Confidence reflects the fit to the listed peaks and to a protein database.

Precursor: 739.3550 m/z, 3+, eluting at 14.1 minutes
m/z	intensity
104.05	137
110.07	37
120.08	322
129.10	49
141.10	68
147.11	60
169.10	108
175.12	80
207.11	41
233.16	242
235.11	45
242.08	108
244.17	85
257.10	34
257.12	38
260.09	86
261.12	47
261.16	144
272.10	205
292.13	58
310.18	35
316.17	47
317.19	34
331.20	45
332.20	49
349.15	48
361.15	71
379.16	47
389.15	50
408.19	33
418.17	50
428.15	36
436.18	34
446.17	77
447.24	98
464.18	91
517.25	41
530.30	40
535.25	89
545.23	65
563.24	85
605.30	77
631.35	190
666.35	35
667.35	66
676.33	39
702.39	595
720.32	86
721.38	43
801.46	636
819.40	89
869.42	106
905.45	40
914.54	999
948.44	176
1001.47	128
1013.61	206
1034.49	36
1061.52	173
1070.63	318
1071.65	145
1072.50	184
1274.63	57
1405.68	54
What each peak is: imm M 104.05 | imm H 110.07 | imm F 120.08 | y1-H2O 129.10 | y1 147.11 | a2 233.16 | int(AAN) 257.12 | b2 261.16 | y2 310.18 | b3 332.20 | int(ANY) 349.15 | y3 447.24 | y5 605.30 | y6 720.32 | y7 819.40 | y8 948.44 | y9 1061.52 | y11 1274.63 | y12 1405.68
Candidate: LFAANYMMNVIEVDSAHYK
Confidence: 0.99
PTMs: none; Elemental formula: C100H150N24O29S2; Error: -0.5 ppm; Share of listed intensity explained: 26%; Backbone bonds with an ion: 12 of 18; Observed mass: 2215.043 Da; Order taken from the database: L1-F2, A4-M7, N9-V10, S15-A16

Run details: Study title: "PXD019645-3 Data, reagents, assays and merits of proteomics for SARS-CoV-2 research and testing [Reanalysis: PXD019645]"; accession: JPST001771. Conditions of this sample: material: cells. For digestion, trypsin was used. MS/MS acquired on Orbitrap Fusion Lumos.